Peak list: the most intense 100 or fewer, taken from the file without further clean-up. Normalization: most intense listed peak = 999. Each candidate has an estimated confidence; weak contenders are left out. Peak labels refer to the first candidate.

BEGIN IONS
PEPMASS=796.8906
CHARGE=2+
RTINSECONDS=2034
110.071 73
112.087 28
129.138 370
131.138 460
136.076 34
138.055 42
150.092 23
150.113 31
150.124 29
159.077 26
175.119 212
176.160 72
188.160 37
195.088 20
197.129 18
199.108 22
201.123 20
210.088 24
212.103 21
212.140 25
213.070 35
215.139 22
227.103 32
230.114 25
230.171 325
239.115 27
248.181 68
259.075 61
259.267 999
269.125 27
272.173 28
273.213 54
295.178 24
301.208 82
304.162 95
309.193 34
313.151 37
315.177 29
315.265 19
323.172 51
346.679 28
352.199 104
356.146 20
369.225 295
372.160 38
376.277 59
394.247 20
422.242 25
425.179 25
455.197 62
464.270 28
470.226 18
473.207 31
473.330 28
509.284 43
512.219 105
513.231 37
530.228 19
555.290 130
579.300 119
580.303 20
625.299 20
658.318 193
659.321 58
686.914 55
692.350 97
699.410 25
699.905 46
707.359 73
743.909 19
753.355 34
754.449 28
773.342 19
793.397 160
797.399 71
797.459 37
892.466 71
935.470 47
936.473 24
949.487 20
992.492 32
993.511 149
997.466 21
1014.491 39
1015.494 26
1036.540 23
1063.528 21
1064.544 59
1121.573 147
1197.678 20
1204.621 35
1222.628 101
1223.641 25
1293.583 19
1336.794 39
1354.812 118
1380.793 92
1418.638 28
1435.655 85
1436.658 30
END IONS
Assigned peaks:
- y1 +R, 175.119
- y2 +E, 304.162
- y6, 658.318
- y7 +D, 773.342
- y9 +QI, 1014.491
- b1 +(tmt)-A, 301.208
- b2 +Y, 464.270
- b3 +D, 579.300
- b4 +Q, 707.359
- b6 +ID, 935.470
- b7 +G, 992.492
- b8 +A, 1063.528
- y4-NH3, 513.231
- y9-NH3, 997.466
- a1, 273.213
- Imm-R-NH3, 112.087
- Imm-Y, 136.076
- whole tag, 230.171
- reporter, 129.138
- reporter, 131.138
- b3 M+1, 580.303
- y6 M+1, 659.321
- b6 M+1, 936.473
- y9 M+1, 1015.494
Sequence: (tmt)-AYDQIDGAPEER [0.99]
Modified residues: a TMT 6/10/11-plex tag on the N-terminus; Molecular formula: C65[13C]4H106N17[15N]O25; Intensity explained: 34%; Cleavages seen: 10 of 11; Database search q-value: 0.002; From protein: Elongation factor Tu (tuf, P33166); Taxon: Bacillus subtilis; Neutral mass: 1591.767 Da; Peptide ends: one end was not made by the enzyme; Residues whose order the peaks leave open: P9-E10

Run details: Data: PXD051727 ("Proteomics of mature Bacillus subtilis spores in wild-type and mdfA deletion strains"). Origin (species): Bacillus subtilis PY79. Recorded for this sample: strain: PY79; material: mature spores; extract: high pH reversed-phase peptide fraction; fraction: 1. Proteins were proteolysed with trypsin. The experiment used Orbitrap Fusion as its mass spectrometer.